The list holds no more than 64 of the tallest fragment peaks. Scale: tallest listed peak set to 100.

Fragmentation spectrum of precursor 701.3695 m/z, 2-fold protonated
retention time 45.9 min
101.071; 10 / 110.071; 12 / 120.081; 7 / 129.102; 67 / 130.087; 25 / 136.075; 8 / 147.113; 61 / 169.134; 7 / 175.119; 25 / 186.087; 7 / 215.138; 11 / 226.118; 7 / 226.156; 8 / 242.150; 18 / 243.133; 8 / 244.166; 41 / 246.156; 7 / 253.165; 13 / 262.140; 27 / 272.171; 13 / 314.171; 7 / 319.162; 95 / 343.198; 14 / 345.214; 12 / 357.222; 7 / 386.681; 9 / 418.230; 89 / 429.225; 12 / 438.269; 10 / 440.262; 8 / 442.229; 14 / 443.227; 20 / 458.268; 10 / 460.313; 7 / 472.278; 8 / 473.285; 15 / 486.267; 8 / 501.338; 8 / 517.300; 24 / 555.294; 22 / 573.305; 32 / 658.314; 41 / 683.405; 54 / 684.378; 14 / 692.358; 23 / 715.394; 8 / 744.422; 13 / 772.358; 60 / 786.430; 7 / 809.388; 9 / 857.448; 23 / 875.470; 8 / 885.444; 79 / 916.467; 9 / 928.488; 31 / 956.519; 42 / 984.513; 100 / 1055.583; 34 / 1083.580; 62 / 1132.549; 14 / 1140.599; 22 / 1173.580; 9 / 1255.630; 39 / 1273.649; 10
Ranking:
#1 LRSEGDNIVVGDK [0.99]
Modifications: none
Molecular formula: C58H100N18O22
Monoisotopic mass: 1400.7260 Da
Mass error: -1.1 ppm
Share of listed intensity explained: 67%
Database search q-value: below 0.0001
Taxon: Homo sapiens
Neutral mass: 1400.724 Da
Annotated peaks: 129.102 y1-H2O+, 130.087 y1-NH3+, 147.113 y1+, 253.165 b2-NH3+, 262.140 y2+, 319.162 y3+, 357.222 b3+, 386.681 b7++, 418.230 y4+, 442.229 int. DNIV, 443.227 b8++, 486.267 b4+, 517.300 y5+, 658.314 b6+, 692.358 p-H2O++, 744.422 y7+, 772.358 b7+, 857.448 a8+, 885.444 b8+, 916.467 y9+, 956.519 a9+, 984.513 b9+, 1055.583 a10+, 1083.580 b10+, 1132.549 y11+, 1140.599 b11+, 1255.630 b12+

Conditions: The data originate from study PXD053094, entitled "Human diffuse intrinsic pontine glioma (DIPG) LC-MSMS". Derived from Homo sapiens. Sample details: material: anti-Flag immunoprecipitate from whole-cell lysate; extract: Flag affinity pull-down, SDS-PAGE gel bands. The peptides result from digestion with trypsin. Recorded with HCD fragmentation (instrument: Q Exactive HF).